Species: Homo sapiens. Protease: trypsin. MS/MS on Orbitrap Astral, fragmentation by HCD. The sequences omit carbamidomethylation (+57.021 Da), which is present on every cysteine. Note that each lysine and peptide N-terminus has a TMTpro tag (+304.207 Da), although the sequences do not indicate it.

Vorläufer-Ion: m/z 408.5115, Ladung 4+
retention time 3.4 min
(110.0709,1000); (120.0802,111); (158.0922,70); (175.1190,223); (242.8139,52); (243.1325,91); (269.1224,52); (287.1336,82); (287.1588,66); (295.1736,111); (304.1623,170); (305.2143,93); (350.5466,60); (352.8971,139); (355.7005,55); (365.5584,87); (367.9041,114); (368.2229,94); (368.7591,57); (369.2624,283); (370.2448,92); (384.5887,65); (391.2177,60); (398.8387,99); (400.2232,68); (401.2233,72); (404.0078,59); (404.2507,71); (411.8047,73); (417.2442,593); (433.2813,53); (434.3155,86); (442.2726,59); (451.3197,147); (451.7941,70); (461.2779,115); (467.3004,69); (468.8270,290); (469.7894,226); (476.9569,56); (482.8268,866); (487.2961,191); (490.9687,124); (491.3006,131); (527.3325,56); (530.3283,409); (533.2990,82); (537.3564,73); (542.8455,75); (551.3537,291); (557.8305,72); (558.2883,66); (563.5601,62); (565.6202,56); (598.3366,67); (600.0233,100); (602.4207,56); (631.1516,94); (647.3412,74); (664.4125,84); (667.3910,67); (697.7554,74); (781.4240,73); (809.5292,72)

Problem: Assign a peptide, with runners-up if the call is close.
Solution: KLNHLLER
Posterior probability: 99%
Next best: none

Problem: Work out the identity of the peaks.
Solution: 175.12 is y1 +R, 304.16 is y2 +E, 417.24 is y3 +L, 530.33 is y4 +L, 667.39 is y5 +H, 781.42 is y6 +N, 391.22 is y6^2, 369.26 is b1^2 +K, 482.83 is b3^2 +LN, 551.35 is b4^2 +H, 367.90 is b4^3, 158.09 is y1-17, 287.13 is y2-17, 400.22 is y3-17, 542.85 is b4-17^2, 404.01 is p-18^4, 404.25 is p-17^4, 243.13 is internal LE, 110.07 is imm. H, 305.21 is intact tag

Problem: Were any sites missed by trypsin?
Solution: It contains 1, located after K1.